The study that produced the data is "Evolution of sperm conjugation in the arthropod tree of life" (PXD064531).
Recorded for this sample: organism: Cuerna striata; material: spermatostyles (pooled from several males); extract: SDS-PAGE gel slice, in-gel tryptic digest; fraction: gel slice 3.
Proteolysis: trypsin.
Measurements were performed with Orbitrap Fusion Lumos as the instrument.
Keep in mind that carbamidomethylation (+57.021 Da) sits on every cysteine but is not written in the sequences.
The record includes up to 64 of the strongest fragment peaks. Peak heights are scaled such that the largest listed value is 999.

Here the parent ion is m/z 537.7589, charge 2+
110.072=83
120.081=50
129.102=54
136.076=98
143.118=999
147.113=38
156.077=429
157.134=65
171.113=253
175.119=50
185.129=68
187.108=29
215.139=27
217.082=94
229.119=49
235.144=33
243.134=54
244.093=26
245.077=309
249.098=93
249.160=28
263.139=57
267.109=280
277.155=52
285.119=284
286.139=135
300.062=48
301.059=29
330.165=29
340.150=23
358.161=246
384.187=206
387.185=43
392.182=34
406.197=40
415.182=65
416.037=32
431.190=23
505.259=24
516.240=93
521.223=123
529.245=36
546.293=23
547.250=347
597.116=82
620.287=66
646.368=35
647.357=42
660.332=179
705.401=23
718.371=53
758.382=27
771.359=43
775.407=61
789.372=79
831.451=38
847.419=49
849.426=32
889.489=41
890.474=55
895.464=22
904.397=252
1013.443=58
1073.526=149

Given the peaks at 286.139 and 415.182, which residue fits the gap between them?
Observed difference: 129.043. Matching residue: glutamate (E). Residue mass: 129.043.

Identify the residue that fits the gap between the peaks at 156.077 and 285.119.
Observed 129.042, residue mass 129.043, matched to glutamate (E).

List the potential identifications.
{"GIDEIYVEH": "high, 99%"}

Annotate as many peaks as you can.
110.072: imm. H, 136.076: imm. Y, 143.118: a2, 156.077: y1, 171.113: b2, 215.139: int(EI-CO), 217.082: int(DE-CO), 229.119: int(ID), 235.144: int(YV-CO), 243.134: int(EI), 245.077: int(DE), 249.160: int(IY-CO), 263.139: int(YV), 267.109: y2-H2O, 277.155: int(IY), 285.119: y2, 286.139: b3, 340.150: int(IDE-H2O), 358.161: int(IDE), 384.187: y3, 387.185: a4, 392.182: int(YVE), 406.197: int(EIY), 415.182: b4, 521.223: int(DEIY), 529.245: prec-NH3^2, 547.250: y4, 660.332: y5, 771.359: y6-H2O, 789.372: y6, 904.397: y7

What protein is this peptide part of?
Cytosol aminopeptidase domain-containing protein (g.27273, A0A1B6GLC1, Cuerna arida), residues 47 to 55.

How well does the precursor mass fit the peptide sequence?
+0.3 ppm, based on a calculated m/z of 537.7587.